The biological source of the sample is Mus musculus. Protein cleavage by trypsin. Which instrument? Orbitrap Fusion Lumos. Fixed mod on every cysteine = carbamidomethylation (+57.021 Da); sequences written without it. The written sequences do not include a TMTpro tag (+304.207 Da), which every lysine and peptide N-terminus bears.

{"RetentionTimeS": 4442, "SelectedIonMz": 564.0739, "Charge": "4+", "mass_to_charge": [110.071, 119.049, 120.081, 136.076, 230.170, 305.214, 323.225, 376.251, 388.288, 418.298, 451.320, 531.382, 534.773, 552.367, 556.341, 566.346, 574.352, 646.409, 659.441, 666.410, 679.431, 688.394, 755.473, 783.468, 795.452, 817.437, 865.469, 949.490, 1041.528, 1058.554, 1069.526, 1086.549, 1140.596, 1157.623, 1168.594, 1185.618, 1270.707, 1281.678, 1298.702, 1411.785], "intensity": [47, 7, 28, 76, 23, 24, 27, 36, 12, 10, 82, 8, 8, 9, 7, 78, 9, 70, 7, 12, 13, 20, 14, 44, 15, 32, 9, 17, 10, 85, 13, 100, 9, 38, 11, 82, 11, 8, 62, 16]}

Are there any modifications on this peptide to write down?
No modifications to list.

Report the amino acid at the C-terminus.
That is lysine (K).

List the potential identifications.
TEVSNNHVLIYLDK (0.99)

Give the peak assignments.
[(451.32, "y1"), (566.35, "y2"), (679.43, "y3"), (949.49, "b6"), (1086.55, "b7"), (1185.62, "b8"), (1298.70, "b9"), (1411.79, "b10"), (817.44, "b5-H2O"), (1069.53, "b7-NH3"), (534.77, "b7-H2O++"), (1168.59, "b8-NH3"), (1281.68, "b9-NH3"), (1058.55, "a7"), (1157.62, "a8"), (1270.71, "a9"), (110.07, "immonium H"), (136.08, "immonium Y"), (305.21, "tag ion")]

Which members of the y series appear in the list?
y1, y2 and y3.